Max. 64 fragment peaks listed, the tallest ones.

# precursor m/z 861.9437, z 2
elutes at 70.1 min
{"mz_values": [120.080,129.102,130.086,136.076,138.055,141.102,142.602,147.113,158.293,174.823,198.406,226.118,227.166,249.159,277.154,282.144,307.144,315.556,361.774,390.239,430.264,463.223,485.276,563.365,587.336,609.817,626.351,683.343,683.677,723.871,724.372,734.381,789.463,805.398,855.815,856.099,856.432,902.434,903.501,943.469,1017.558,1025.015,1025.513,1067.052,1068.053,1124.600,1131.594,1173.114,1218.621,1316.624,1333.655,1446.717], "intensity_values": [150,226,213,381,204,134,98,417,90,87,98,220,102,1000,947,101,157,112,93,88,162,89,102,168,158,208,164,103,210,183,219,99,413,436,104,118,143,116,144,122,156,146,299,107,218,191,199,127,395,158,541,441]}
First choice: IYIDSNNNPERFLK (0.99)
Molecular formula: C77H119N21O24 | Precursor mass error: -0.5 ppm | From protein: Clathrin heavy chain (LOC113493842, A0A7E5VH70) | Organism: Trichoplusia ni | Precursor neutral mass: 1721.873 Da
Fragment assignments: 249.159 is a2; 277.154 is b2; 1333.655 is y11; 1446.717 is y12; 805.398 is y13^2; 147.113 is y1; 789.463 is y6; 1218.621 is y10; 136.076 is immonium Y; 129.102 is y1-H2O; 724.372 is y12^2 M+1; 130.086 is y1-NH3; 609.817 is y10^2; 1131.594 is y9; 723.871 is y12^2; 563.365 is y4; 1316.624 is b11; 1017.558 is y8; 120.080 is immonium F; 903.501 is y7; 390.239 is b3

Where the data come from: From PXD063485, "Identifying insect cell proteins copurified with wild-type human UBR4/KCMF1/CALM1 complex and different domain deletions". Organism: Trichoplusia ni. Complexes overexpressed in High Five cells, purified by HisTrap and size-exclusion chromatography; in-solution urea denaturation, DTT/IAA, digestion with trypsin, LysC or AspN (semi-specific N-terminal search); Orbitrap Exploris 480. Sample details: strain: High Five cells; material: purified recombinant human UBR4/KCMF1/CALM1 complex with copurified insect proteins; extract: HisTrap affinity and size-exclusion purification. The enzyme used for digestion was trypsin. Data were collected with HCD fragmentation on Orbitrap Exploris 480.